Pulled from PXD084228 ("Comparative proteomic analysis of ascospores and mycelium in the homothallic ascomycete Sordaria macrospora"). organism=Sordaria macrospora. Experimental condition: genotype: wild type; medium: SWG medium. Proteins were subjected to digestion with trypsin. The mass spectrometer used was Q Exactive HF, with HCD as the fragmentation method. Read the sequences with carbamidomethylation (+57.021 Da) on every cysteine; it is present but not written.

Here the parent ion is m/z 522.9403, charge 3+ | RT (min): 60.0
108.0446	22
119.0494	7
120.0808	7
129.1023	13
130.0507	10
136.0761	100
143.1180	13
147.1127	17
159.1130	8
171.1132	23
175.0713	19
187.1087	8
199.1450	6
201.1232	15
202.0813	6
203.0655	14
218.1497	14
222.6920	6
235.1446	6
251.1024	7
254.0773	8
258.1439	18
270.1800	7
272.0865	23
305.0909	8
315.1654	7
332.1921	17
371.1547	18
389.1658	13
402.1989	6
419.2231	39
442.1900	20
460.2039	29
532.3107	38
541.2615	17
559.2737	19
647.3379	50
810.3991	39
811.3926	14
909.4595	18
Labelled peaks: y1 +K 147.1127, y2 +A 218.1497, y3 +N 332.1921, y4 +S 419.2231, y5 +I 532.3107, y6 +D 647.3379, y7 +Y 810.3991, y8 +V 909.4595, b2 +DS 203.0655, b4 +SV 389.1658, b5 +A 460.2039, b6 +V 559.2737, y1-18 129.1023, y2-17 201.1232, y3-17 315.1654, y4-17 402.1989, y5-17^2+ 258.1439, b3-18 272.0865, b4-18 371.1547, b5-18 442.1900, b6-18 541.2615, a2 175.0713, VA-28 internal 143.1180, SV-28 internal 159.1130, VA internal 171.1132, SV internal 187.1087, VV internal 199.1450, SN internal 202.0813, VAV internal 270.1800, imm Y 136.0761
Plausible peptides: {"DSSVAVVVYDISNAK": "99%"}
Monoisotopic mass: 1565.7937 Da | Explained intensity: 87% | Bond coverage: 12 of 14 | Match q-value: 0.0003 | Observed mass: 1565.799 Da